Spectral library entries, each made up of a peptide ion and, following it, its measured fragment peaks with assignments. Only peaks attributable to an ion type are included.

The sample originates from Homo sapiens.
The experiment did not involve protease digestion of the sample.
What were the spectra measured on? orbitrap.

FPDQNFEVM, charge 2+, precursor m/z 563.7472
84.045 91 immonium E-H2O
87.056 19 immonium N
101.072 27 immonium Q
102.056 249 immonium E
104.054 359 immonium M
120.081 461 immonium F
150.059 999 y1+
185.091 14 PD-CO internal
201.124 33 EV-CO internal
213.087 47 PD internal
217.134 18 a2+
229.120 12 EV internal
243.110 15 QN internal
245.128 23 b2+
249.127 241 y2+
262.119 43 NF internal
277.118 58 FE internal
341.147 152 PDQ internal
360.153 30 b3+
391.162 24 NFE internal
455.187 149 PDQN internal
488.210 66 b4+
585.229 106 b5-NH3+
602.258 400 b5+
721.326 72 a6+
731.297 128 PDQNFE internal
749.321 193 b6+
850.371 67 a7+
861.338 106 b7-NH3+
878.370 326 b7+
977.431 36 b8+
P(correct): 0.99

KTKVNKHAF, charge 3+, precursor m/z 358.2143
84.081 999 immonium K-NH3
110.072 106 immonium H
120.081 416 immonium F
166.087 250 y1+
212.140 16 b2-H2O+
213.123 24 b2-NH3+
230.150 56 b2+
237.124 74 y2+
329.218 23 TKV internal
374.183 77 y3+
409.753 13 b7-H2O++
410.247 19 b7-NH3++
422.245 38 y7++
451.241 13 NKHA internal
571.356 12 b5+
616.319 48 y5+
682.427 13 b6-NH3+
715.391 85 y6+
890.523 54 b8-NH3+
944.533 289 y8+
P(correct): 0.99